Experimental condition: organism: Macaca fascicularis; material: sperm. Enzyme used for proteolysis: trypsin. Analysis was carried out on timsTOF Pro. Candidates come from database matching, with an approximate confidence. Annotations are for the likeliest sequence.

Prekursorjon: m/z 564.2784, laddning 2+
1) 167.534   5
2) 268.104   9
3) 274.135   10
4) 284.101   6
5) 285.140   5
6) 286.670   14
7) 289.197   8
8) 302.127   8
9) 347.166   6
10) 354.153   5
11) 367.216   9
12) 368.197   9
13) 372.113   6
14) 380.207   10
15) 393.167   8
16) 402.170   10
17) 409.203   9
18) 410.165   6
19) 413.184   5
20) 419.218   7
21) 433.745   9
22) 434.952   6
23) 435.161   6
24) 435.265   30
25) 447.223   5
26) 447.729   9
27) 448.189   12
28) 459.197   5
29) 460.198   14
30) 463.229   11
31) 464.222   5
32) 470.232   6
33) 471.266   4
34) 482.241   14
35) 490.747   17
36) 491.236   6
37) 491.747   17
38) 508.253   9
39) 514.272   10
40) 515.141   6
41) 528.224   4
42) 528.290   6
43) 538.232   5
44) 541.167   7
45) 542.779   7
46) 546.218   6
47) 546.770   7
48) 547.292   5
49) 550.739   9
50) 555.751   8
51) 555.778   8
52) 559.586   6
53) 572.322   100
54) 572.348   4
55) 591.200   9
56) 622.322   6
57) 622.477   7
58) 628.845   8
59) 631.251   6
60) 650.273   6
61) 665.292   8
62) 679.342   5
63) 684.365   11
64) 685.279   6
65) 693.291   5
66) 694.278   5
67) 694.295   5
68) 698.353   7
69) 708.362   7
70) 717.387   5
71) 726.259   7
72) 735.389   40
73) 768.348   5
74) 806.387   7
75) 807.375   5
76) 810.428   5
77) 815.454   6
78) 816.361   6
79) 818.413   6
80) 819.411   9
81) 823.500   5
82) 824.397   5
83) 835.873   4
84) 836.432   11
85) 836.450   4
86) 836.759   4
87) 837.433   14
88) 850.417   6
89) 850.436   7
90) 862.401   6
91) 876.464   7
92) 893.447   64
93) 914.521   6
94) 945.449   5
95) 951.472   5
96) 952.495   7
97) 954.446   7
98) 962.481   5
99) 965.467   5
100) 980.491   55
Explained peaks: y3 +FLR at 435.27, y4 +H at 572.32, y4++ at 286.67, y5 +Y at 735.39, y5++ at 368.20, y6 +T at 836.45, y7 +G at 893.45, y7++ at 447.22, y8 +S at 980.49, y8++ at 490.75, b4 at 393.17, b6 +YH at 693.29, y6-H2O at 818.41, y6-NH3 at 819.41, y8-H2O at 962.48, y8-NH3++ at 482.24, b5-H2O at 538.23, prec-NH3++ at 555.78, internal GTYH at 459.20
Possible identities:
1. FSGTYHFLR, probability 99%
Modifications: none
Chemical formula: C54H74N14O13
Calculated monoisotopic mass: 1126.5560 Da
Precursor error: -12.2 ppm
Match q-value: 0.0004
Measured neutral mass: 1126.542 Da